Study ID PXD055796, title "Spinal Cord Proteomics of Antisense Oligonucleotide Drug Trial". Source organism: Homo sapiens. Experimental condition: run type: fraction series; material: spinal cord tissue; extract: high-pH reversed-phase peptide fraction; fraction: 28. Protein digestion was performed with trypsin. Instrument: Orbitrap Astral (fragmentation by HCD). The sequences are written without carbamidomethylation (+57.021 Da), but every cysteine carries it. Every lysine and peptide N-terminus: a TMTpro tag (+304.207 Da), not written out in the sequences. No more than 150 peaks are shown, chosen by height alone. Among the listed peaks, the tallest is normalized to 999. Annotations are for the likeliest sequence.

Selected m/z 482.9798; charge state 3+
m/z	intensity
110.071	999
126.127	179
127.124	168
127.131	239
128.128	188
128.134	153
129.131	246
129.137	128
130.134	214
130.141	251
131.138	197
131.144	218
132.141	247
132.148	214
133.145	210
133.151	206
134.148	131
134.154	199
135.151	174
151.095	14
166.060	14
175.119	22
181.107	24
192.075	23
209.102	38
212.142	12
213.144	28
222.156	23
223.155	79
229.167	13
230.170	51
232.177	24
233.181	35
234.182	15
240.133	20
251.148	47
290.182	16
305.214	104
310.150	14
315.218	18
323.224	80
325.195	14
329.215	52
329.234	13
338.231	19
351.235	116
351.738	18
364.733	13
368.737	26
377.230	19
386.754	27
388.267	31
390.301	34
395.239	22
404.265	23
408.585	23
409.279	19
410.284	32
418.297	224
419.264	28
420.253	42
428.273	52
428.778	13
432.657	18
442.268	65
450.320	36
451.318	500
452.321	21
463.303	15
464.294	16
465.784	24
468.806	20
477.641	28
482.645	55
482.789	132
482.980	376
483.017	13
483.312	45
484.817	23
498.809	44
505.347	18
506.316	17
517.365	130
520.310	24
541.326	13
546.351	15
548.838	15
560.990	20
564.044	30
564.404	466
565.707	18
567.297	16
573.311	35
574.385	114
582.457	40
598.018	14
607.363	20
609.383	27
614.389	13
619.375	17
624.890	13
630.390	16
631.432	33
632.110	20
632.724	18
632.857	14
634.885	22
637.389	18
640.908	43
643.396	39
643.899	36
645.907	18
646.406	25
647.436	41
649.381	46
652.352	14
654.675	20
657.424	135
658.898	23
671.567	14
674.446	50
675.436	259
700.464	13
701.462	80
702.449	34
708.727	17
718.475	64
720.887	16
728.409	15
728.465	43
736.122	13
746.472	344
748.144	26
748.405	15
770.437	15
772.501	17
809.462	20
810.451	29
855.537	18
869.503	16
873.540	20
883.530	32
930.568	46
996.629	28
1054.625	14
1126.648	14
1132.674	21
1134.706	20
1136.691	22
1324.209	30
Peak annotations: y1 +K at 451.318, y2 +L at 564.404, y3 +H at 701.462, y3 2+ at 351.235, y4 +A at 772.501, y4 2+ at 386.754, y5 +T at 873.540, y6 +G at 930.568, y6 2+ at 465.784, b1 +L at 418.297, b2 +V at 517.365, b3 +G at 574.385, b4 +T at 675.436, b5 +A at 746.472, b6 +H at 883.530, b6 2+ at 442.268, b7 2+ +L at 498.809, y5-H2O at 855.537, y5-H2O 2+ at 428.273, y7-H2O 2+ at 506.316, b4-H2O at 657.424, b5-H2O at 728.465, a1 at 390.301, a4 at 647.436, a5 at 718.475, p 3+ at 482.980, internal-AH-CO at 181.107, internal-AH at 209.102, internal-HL-CO at 223.155, internal-HL at 251.148, internal-TAH at 310.150, imm. H at 110.071, whole tag at 305.214, reporter at 126.127, reporter at 127.124, reporter at 127.131, reporter at 128.128, reporter at 128.134, reporter at 129.131, reporter at 129.137, reporter at 130.134, reporter at 130.141, reporter at 131.138, reporter at 131.144, reporter at 132.141, reporter at 132.148, reporter at 133.145, reporter at 133.151, reporter at 134.148, reporter at 134.154, reporter at 135.151, y3 2+ 13C at 351.738, y5-H2O 2+ 13C at 428.778, y1 13C at 452.321, p 3+ 13C at 483.312
Proposed peptides: {"LVGTAHLK": "high, 99%"}
Mods: only the fixed ones
Elemental formula: C54[13C]14H117N13[15N]4O16
Monoisotopic mass: 1445.9215 Da
Share of listed intensity explained: 78%
Bonds covered: 7 of 7
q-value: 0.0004
From protein: Coiled-coil and C2 domain-containing protein 1B (CC2D1B, Q5T0F9)
Species: Homo sapiens
Precursor neutral mass: 1445.918 Da